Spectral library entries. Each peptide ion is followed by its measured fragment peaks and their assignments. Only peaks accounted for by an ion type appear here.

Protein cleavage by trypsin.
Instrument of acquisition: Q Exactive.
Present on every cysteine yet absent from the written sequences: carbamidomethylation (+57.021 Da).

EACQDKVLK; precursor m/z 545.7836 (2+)
101.071 | 3 [imm Q]; 101.108 | 4 [imm K]; 102.056 | 12 [a1]; 129.103 | 100 [y1-H2O]; 130.086 | 45 [y1-NH3]; 133.044 | 43 [imm C(cam)]; 147.113 | 44 [y1]; 173.093 | 30 [a2]; 183.077 | 12 [b2-H2O]; 201.086 | 6 [b2];
242.186 | 5 [y2-H2O]; 260.197 | 21 [y2]; 343.108 | 18 [b3-H2O]; 343.196 | 5 [int. DKV]; 359.267 | 5 [y3]; 360.134 | 4 [int. ACQ]; 361.118 | 3 [b3]; 404.125 | 6 [int. CQD]; 445.742 | 3 [y7²⁺]; 487.362 | 3 [y4];
532.217 | 4 [int. CQDK]; 586.196 | 4 [b5-H2O]; 602.390 | 7 [y5]; 604.202 | 3 [b5]; 713.421 | 3 [y6-NH3]; 730.445 | 6 [y6]; 813.355 | 20 [b7-H2O]; 890.478 | 4 [y7]
Confidence: secure